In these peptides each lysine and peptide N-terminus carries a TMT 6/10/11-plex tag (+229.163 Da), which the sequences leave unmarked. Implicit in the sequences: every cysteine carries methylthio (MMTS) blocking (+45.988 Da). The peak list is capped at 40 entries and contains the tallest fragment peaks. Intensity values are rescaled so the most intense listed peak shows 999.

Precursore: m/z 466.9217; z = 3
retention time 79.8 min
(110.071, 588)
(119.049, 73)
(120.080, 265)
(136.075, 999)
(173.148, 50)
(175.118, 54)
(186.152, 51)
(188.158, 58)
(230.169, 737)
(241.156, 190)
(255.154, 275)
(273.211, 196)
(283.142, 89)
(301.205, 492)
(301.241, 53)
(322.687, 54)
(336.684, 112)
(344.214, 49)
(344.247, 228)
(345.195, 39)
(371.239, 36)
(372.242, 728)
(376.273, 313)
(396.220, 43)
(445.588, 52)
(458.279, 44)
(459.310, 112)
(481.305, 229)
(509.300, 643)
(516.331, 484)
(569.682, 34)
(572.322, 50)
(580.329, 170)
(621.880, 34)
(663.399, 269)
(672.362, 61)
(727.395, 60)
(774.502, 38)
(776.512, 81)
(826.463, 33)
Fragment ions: 110.071: immonium H | 120.080: immonium F | 136.075: immonium Y | 230.169: cleaved tag | 255.154: b3²⁺ | 273.211: a1 | 301.205: b1 | 336.684: b4²⁺ | 344.247: a2 | 372.242: b2 | 376.273: y1 | 445.588: precursor-CH4SO³⁺ | 459.310: y2-CH4SO | 481.305: a3 | 509.300: b3 | 516.331: y3-CH4SO | 580.329: y3 | 663.399: y4-CH4SO | 672.362: b4 | 727.395: y4 | 826.463: y5-CH4SO
Peptide: AAHYFGM[+15.9949]K
Confidence: firm
Runners-up: n/a
Modifications: oxidation on M7; Formula: C59[13C]8H101N13[15N]2O15S; Precursor error: -7.0 ppm; Intensity explained: 86%; Cleavages seen: 6 of 7; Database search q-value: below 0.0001; Neutral mass: 1397.743 Da; Residues whose order the peaks leave open: G6-M7

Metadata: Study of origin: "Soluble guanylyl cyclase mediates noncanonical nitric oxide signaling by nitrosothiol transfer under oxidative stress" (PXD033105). Species in the dataset: Mus musculus and Rattus norvegicus. Enzymatic digestion was performed using trypsin. The instrument was Q Exactive HF.